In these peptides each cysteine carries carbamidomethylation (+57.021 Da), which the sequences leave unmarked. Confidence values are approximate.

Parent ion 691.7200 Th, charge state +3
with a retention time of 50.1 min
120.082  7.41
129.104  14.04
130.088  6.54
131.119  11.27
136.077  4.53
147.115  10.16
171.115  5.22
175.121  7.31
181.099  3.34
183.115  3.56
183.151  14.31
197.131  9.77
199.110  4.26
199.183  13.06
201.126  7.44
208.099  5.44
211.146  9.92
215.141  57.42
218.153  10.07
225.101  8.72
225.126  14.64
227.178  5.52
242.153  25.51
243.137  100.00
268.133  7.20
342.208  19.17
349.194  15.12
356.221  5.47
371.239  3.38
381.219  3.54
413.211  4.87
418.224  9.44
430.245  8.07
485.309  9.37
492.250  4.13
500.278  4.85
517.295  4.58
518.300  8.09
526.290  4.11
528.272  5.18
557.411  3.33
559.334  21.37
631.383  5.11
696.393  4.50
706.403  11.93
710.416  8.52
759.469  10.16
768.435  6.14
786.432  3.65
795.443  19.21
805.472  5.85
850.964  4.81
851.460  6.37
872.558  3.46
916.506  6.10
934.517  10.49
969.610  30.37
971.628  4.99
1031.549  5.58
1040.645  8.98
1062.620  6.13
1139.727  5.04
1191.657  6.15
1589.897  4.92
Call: IQLQPTSIEKEVFPIMAK picked at isotope +1
Confidence: tentative
Lower-ranked matches: IQ[Deamidated]LQPTSIEKEVFPIMAK (doubtful); IQLQ[Deamidated]PTSIEKEVFPIMAK (doubtful)
Protein's organism: Homo sapiens
Assignments for the leading candidate: 147.12 y1; 218.15 y2; 349.19 y3; 559.33 y5; 706.40 y6; 805.47 y7; 934.52 y8; 1062.62 y9; 1191.66 y10; 696.39 y12^2+; 795.44 y14^2+; 242.15 b2; 768.44 b7; 129.10 y1-18; 130.09 y1-17; 201.13 y2-17; 916.51 y8-18; 786.43 y14-18^2+; 850.96 y15-17^2+; 225.13 b2-17; 500.28 int IEKE; 528.27 int PTSIE; 120.08 imm. F; 851.46 y15-17^2+ iso1

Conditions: organism=Homo sapiens. Protease: trypsin. MS2 fragmentation method: HCD.